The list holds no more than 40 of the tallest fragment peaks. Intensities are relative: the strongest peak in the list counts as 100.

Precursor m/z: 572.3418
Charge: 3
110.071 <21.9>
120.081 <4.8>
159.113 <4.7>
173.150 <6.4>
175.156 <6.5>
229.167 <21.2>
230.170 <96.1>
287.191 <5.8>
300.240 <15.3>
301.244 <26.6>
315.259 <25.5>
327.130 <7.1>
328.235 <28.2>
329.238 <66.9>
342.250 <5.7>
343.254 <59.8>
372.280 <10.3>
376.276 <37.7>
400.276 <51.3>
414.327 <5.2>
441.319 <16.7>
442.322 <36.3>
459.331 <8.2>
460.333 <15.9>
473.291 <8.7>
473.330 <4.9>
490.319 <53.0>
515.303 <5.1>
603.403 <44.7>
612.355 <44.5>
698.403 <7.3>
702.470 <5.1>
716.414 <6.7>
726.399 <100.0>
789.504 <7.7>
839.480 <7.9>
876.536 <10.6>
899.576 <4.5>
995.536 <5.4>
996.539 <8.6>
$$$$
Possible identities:
- [+229.1629]-GLPDNISSVLNK[+229.1629] (high)
Modifications: a TMT 6/10/11-plex tag on the N-terminus and a TMT 6/10/11-plex tag on K12
Molecular formula: C70[13C]8H133N17[15N]2O23
Calculated monoisotopic mass: 1714.0031 Da
Error: +0.3 ppm
Intensity explained: 55%
Bond coverage: 10 of 11
Observed mass: 1714.004 Da
Residues whose order the peaks leave open: P3-D4
Matched peaks: 376.276 y1, 490.319 y2, 603.403 y3, 702.470 y4, 789.504 y5, 876.536 y6, 287.191 b1, 400.276 b2, 612.355 b4, 726.399 b5, 839.480 b6, 473.291 y2-NH3, 995.536 b8-H2O, 372.280 a2, 698.403 a5, 327.130 internal-PDN, 230.170 intact tag

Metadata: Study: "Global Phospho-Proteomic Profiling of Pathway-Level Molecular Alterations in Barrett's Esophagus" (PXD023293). The material is from Homo sapiens. Recorded for this sample: material: esophageal biopsy; multiplexed: Barrett's esophagus, paired adjacent normal and non-Barrett's control biopsies. Enzyme used for proteolysis: trypsin. The instrument in this experiment was Q Exactive HF-X. Fragment m/z values are singly charged equivalents where a charge could be assigned, and as recorded otherwise.